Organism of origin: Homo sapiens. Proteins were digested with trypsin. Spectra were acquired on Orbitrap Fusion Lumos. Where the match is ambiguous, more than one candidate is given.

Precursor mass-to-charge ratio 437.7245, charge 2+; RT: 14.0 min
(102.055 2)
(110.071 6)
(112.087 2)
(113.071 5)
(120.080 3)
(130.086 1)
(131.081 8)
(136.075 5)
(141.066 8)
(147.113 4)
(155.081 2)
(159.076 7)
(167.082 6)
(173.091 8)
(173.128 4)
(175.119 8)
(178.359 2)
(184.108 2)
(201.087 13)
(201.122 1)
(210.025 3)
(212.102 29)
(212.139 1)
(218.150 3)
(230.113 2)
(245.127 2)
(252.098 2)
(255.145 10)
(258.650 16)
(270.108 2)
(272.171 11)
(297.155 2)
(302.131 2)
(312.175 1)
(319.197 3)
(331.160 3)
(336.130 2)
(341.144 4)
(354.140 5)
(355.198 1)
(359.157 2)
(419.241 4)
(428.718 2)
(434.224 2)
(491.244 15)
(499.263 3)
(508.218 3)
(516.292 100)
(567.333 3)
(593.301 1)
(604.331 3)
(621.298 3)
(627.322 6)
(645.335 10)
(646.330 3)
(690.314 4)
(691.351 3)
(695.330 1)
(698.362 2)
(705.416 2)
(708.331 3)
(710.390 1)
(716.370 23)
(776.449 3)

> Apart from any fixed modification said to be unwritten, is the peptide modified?
No, none.

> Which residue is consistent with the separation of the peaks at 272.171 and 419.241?
Between the peaks lies a gap of 147.070, matching phenylalanine (F), for which the residue mass is 147.068.

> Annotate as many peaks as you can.
102.055 [Imm-E]; 112.087 [Imm-R-NH3]; 120.080 [Imm-F]; 131.081 [a2]; 141.066 [b2-H2O]; 155.081 [internal TA-H2O]; 159.076 [b2]; 173.091 [internal TA]; 175.119 [y1]; 201.087 [internal AE]; 212.102 [b3-H2O]; 230.113 [b3]; 245.127 [internal PF]; 255.145 [y2-NH3]; 258.650 [y4²⁺]; 272.171 [y2]; 331.160 [a4]; 341.144 [b4-H2O]; 359.157 [b4]; 419.241 [y3]; 428.718 [p-H2O²⁺]; 499.263 [y4-NH3]; 516.292 [y4]; 627.322 [y5-H2O]; 645.335 [y5]; 698.362 [y6-H2O]; 716.370 [y6]

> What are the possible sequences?
GTAEPFPR (99%)
Apparently also in the isolation window: SEHPGLSIGDTAK/3 at m/z 437.89, with 147.113 [y1]; 218.150 [y2]; 319.197 [y3]; 354.140 [b3]; 434.224 [y4]; 491.244 [y5]; 508.218 [b5]; 604.331 [y6]; 621.298 [b6]; 708.331 [b7]